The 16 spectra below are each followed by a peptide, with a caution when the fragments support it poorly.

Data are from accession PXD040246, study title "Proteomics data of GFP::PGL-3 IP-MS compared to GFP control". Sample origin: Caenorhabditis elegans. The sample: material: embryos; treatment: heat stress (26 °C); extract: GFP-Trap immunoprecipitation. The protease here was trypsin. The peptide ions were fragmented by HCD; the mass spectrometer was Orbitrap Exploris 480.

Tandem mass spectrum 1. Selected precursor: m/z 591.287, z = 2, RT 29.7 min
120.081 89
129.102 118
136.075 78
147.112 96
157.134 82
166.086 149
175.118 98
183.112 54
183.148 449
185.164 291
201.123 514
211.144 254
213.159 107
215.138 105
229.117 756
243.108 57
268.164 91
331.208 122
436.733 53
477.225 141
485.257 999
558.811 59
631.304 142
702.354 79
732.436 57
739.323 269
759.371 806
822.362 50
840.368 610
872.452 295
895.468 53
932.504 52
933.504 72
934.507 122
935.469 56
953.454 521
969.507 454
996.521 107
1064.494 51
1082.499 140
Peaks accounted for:
147.112 → y1 +K
477.225 → y4 +NSE
739.323 → y6 +FD
840.368 → y7 +T
953.454 → y8 +I
1082.499 → y9 +E
229.117 → b2 +VE
129.102 → y1-H2O
822.362 → y7-H2O
1064.494 → y9-H2O
201.123 → a2
120.081 → imm. F
Peptide matches:
#1 VEITFDNSEK [99%]
Explained intensity: 39% | Backbone bonds with an ion: 6 of 9 | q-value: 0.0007 | Precursor neutral mass: 1180.559 Da

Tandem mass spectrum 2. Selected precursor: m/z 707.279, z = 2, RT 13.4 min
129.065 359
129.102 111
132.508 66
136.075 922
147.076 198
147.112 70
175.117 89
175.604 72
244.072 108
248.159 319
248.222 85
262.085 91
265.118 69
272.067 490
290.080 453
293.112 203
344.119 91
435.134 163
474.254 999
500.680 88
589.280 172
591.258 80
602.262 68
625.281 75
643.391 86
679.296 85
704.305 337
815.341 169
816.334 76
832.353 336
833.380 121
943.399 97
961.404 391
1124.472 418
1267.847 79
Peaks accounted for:
147.112 → y1 +K
248.159 → y2 +T
474.254 → y4 +PE
589.280 → y5 +D
704.305 → y6 +D
961.404 → y8 +EQ
1124.472 → y9 +Y
290.080 → b2 +EC(cam)
129.102 → y1-H2O
815.341 → y7-NH3
943.399 → y8-H2O
272.067 → b2-H2O
435.134 → b3-H2O
262.085 → a2
265.118 → int YE-CO
293.112 → int YE
136.075 → imm. Y
Peptide matches:
#1 EC(cam)YEQDDPETK [99%]
Explained intensity: 72% | Backbone bonds with an ion: 7 of 10 | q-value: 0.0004 | Precursor neutral mass: 1412.543 Da

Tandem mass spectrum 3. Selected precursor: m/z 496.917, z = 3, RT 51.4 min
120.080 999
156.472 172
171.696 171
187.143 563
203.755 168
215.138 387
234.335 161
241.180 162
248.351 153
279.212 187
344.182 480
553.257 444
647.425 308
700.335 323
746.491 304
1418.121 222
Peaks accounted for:
553.257 → y4
700.335 → y5 +F
215.138 → b2 +TI
344.182 → b3 +E
187.143 → a2
120.080 → imm. F
Peptide matches:
#1 TIEIFGQFYNEK [90%]
Explained intensity: 61% | Backbone bonds with an ion: 4 of 11 | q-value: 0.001 | Precursor neutral mass: 1487.729 Da

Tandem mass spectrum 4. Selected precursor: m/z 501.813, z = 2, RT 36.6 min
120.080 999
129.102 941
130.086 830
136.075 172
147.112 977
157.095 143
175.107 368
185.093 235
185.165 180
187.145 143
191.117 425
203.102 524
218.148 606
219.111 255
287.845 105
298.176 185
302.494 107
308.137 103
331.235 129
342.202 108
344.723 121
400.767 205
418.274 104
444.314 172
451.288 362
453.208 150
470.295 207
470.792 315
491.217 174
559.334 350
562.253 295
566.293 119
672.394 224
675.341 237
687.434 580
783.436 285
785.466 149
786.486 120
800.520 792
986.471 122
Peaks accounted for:
147.112 → y1 +K
218.148 → y2 +A
331.235 → y3 +L
444.314 → y4 +L
559.334 → y5 +D
687.434 → y6 +K
800.520 → y7 +L
400.767 → y7++
451.288 → y8++ +T
203.102 → b2 +TT
672.394 → b6
785.466 → b7 +L
129.102 → y1-H2O
130.086 → y1-NH3
185.093 → b2-H2O
298.176 → b3-H2O
175.107 → a2
342.202 → int DLL
470.295 → int LKDL
Peptide matches:
#1 TTLKDLLAK [99%]
Explained intensity: 63% | Backbone bonds with an ion: 8 of 8 | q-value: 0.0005 | Precursor neutral mass: 1001.611 Da

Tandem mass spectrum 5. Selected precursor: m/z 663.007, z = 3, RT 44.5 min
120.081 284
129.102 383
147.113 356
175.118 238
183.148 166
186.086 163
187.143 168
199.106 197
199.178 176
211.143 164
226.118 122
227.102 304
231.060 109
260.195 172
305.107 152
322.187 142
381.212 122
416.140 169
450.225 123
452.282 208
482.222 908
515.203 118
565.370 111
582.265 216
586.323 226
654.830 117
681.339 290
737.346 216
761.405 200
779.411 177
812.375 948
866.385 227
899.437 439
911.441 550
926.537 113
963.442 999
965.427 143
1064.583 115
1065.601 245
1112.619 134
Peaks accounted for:
147.113 → y1 +K
737.346 → y7
866.385 → y8 +E
963.442 → y9 +P
482.222 → y9++
226.118 → b3 +GAP
452.282 → b5 +II
565.370 → b6 +I
129.102 → y1-H2O
899.437 → y9-CH4SO
450.225 → y9-CH4SO++
Peptide matches:
#1 GAPIIIADSSVPESDLAGM(ox)K [90%]
Explained intensity: 39% | Backbone bonds with an ion: 7 of 19 | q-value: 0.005 | Precursor neutral mass: 1985.999 Da

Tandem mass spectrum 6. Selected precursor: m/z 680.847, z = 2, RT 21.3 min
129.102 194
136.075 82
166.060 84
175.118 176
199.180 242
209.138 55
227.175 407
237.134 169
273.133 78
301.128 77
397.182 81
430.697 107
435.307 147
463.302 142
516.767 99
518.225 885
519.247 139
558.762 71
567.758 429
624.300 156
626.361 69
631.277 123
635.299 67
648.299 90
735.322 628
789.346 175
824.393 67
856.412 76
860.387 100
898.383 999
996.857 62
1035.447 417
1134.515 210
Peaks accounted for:
175.118 → y1 +R
519.247 → y5
648.299 → y6 +E
735.322 → y7 +S
898.383 → y8 +Y
1035.447 → y9 +H
518.225 → y9++
1134.515 → y10 +V
567.758 → y10++
624.300 → y11++ +L
227.175 → b2 +LL
463.302 → b4 +VH
626.361 → b5 +Y
558.762 → y10-H2O++
199.180 → a2
435.307 → a4
209.138 → int VH-CO
237.134 → int VH
273.133 → int HY-CO
301.128 → int HY
136.075 → imm. Y
Peptide matches:
#1 LLVHYSEGTGER [99%]
Explained intensity: 82% | Backbone bonds with an ion: 8 of 11 | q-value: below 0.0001 | Precursor neutral mass: 1359.679 Da

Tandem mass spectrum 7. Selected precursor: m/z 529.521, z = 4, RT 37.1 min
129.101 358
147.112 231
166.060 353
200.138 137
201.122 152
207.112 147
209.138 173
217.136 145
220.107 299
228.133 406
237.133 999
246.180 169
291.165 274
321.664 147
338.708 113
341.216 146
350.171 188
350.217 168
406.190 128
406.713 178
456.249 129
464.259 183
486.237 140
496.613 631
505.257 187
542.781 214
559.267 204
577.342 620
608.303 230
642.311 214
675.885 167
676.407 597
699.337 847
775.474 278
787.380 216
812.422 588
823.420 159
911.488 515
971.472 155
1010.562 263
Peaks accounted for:
147.112 → y1 +K
246.180 → y2 +V
971.472 → y8
486.237 → y8++
542.781 → y9++ +I
608.303 → y10++ +M
559.267 → b5
787.380 → b7 +ID
129.101 → y1-H2O
Peptide matches:
#1 SDKEVIDIMISKEEHDVK [90%]
Explained intensity: 17% | Backbone bonds with an ion: 7 of 17 | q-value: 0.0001 | Precursor neutral mass: 2114.055 Da

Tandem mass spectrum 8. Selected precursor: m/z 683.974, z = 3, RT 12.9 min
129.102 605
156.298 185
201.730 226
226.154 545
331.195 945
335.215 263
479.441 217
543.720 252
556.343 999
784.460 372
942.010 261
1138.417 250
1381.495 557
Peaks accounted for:
331.195 → y3 +PSK
556.343 → y5 +PK
335.215 → y6++ +L
784.460 → y7 +D
1381.495 → b13
129.102 → y1-H2O
226.154 → int PK
Peptide matches:
#1 KAESSDSSDDDEDLPKPSK [60%]
Precursor neutral mass: 2048.900 Da

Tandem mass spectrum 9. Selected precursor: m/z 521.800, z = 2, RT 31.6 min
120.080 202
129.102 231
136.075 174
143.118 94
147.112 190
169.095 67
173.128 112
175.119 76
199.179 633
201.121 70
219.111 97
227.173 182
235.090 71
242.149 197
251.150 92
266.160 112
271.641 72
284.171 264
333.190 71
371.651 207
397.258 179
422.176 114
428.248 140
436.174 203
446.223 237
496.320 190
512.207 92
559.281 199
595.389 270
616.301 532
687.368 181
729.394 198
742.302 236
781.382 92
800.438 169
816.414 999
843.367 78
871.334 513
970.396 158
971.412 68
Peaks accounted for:
175.119 → y1 +R
333.190 → y3 +TG
559.281 → y5 +PE
616.301 → y6 +G
729.394 → y7 +I
816.414 → y8 +S
227.173 → b2 +II
199.179 → a2
Peptide matches:
#1 IISIGPETGR [99%]
Explained intensity: 36% | Backbone bonds with an ion: 6 of 9 | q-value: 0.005 | Precursor neutral mass: 1041.585 Da

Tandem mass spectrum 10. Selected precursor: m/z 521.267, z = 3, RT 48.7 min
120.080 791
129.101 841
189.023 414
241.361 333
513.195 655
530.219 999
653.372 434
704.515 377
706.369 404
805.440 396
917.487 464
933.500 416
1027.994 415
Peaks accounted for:
706.369 → y6
805.440 → y7 +V
933.500 → y8 +Q
530.219 → b5
129.101 → y1-H2O
513.195 → b5-NH3
Peptide matches:
#1 QDTNAVQVVM(ox)EALK [90%]
Explained intensity: 53% | Backbone bonds with an ion: 4 of 13 | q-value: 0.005 | Precursor neutral mass: 1560.779 Da

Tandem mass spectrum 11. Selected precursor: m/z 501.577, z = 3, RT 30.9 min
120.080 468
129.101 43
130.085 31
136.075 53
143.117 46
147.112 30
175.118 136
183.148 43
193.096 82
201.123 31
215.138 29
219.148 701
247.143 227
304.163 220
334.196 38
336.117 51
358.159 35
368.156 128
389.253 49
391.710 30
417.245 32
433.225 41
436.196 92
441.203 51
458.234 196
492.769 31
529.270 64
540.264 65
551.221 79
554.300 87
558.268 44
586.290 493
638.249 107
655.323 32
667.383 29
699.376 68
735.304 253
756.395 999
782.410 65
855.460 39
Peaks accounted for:
175.118 → y1 +R
436.196 → y3 +C(cam)T
551.221 → y4 +D
638.249 → y5 +S
735.304 → y6 +P
368.156 → y6++
358.159 → b3 +IED
558.268 → b5 +VT
655.323 → b6 +P
540.264 → b5-H2O
215.138 → a2
Peptide matches:
#1 IEDVTPIPSDC(cam)TR [99%]
Explained intensity: 19% | Backbone bonds with an ion: 8 of 12 | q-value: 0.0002 | Precursor neutral mass: 1501.709 Da

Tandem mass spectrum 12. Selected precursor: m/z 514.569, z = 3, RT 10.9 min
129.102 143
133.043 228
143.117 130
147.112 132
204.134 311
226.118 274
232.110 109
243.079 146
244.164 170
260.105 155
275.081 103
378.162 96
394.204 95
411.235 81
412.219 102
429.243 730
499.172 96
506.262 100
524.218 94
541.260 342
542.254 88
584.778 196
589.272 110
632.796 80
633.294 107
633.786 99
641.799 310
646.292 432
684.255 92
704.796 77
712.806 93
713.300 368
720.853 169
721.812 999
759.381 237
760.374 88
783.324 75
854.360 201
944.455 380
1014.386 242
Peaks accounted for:
147.112 → y1 +K
204.134 → y2 +G
429.243 → y4 +PQ
589.272 → y5 +C(cam)
646.292 → y6 +G
759.381 → y7 +L
944.455 → y9 +GQ
541.260 → y10++ +H
584.778 → y11++ +S
641.799 → y12++ +N
721.812 → y13++ +C(cam)
260.105 → b2 +VC(cam)
129.102 → y1-H2O
411.235 → y4-H2O
412.219 → y4-NH3
632.796 → y12-H2O++
712.806 → y13-H2O++
713.300 → y13-NH3++
232.110 → a2
226.118 → int PQ
275.081 → int C(cam)N
499.172 → int C(cam)NSH
133.043 → imm. C(cam)
633.294 → y12-H2O++ iso1
Peptide matches:
#1 VC(cam)NSHGQLGC(cam)PQGK [99%]
Explained intensity: 76% | Backbone bonds with an ion: 11 of 13 | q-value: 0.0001 | Precursor neutral mass: 1540.685 Da

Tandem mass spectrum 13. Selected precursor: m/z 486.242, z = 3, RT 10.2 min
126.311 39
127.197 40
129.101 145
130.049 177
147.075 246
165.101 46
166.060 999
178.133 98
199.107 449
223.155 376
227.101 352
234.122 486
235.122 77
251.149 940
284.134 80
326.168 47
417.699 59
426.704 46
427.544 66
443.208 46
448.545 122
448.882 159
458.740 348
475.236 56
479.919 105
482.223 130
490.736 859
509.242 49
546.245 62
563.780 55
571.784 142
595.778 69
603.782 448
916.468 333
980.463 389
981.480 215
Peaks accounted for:
147.075 → y1 +Q
284.134 → y2 +H
509.242 → y4 +PQ
980.463 → y8
490.736 → y8++
603.782 → y10++ +PE
448.545 → y11+++ +H
251.149 → b2 +IH
130.049 → y1-NH3
916.468 → y8-CH4SO
458.740 → y8-CH4SO++
482.223 → y8-NH3++
546.245 → y9-H2O++
571.784 → y10-CH4SO++
223.155 → a2
199.107 → int PE-CO
227.101 → int PE
448.882 → y11+++ iso1
Peptide matches:
#1 IHPEPAM(ox)RPQHQ [90%]
Explained intensity: 68% | Backbone bonds with an ion: 6 of 11 | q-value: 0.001 | Precursor neutral mass: 1455.704 Da

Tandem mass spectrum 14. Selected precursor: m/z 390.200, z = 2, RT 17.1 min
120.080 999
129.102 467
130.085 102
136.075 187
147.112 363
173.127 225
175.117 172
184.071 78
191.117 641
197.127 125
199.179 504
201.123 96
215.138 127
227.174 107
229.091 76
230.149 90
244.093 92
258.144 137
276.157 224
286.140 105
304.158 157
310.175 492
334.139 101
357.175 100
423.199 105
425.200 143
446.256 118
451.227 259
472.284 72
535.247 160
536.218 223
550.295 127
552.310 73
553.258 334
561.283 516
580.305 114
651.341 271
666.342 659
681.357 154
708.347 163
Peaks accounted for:
147.112 → y1 +K
276.157 → y2 +E
446.256 → y4 +AV
561.283 → y5 +D
708.347 → y6 +F
334.139 → b3 +AFD
129.102 → y1-H2O
130.085 → y1-NH3
258.144 → y2-H2O
191.117 → a2
286.140 → int DAV
120.080 → imm. F
Peptide matches:
#1 AFDAVEK [99%]
Explained intensity: 43% | Backbone bonds with an ion: 5 of 6 | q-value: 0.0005 | Precursor neutral mass: 778.385 Da

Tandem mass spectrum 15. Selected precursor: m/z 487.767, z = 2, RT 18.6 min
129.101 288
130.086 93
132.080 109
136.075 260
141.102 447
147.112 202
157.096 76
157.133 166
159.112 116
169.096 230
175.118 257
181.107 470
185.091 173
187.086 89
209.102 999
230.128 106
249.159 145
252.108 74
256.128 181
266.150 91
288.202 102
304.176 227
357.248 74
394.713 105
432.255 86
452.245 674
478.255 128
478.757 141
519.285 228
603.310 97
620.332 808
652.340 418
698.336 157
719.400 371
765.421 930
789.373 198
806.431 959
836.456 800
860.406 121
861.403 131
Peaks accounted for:
175.118 → y1 +R
288.202 → y2 +L
432.255 → y4 +SG
519.285 → y5 +S
620.332 → y6 +T
719.400 → y7 +V
806.431 → y8 +S
452.245 → y9++ +P
169.096 → b2 +AP
256.128 → b3 +S
603.310 → y6-NH3
394.713 → y8-H2O++
141.102 → a2
478.757 → precursor-H2O++
157.096 → int PS-CO
185.091 → int PS
Peptide matches:
#1 APSVTSSGLR [99%]
Explained intensity: 44% | Backbone bonds with an ion: 8 of 9 | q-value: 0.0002 | Precursor neutral mass: 973.519 Da

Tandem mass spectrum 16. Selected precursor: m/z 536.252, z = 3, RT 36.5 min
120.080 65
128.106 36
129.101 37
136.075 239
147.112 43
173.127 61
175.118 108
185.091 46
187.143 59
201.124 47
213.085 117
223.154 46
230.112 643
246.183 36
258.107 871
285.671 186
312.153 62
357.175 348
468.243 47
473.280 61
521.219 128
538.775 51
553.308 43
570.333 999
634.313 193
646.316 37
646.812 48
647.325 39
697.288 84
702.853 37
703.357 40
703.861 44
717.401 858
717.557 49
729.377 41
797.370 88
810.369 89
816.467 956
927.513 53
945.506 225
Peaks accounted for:
175.118 → y1 +R
521.219 → y3 +WC(cam)
634.313 → y4 +L
797.370 → y5 +Y
697.288 → b6
810.369 → b7 +L
136.075 → imm. Y
Peptide matches:
#1 TSHNEQLYLWC(cam)R [90%]
Explained intensity: 13% | Backbone bonds with an ion: 5 of 11 | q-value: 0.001 | Precursor neutral mass: 1605.734 Da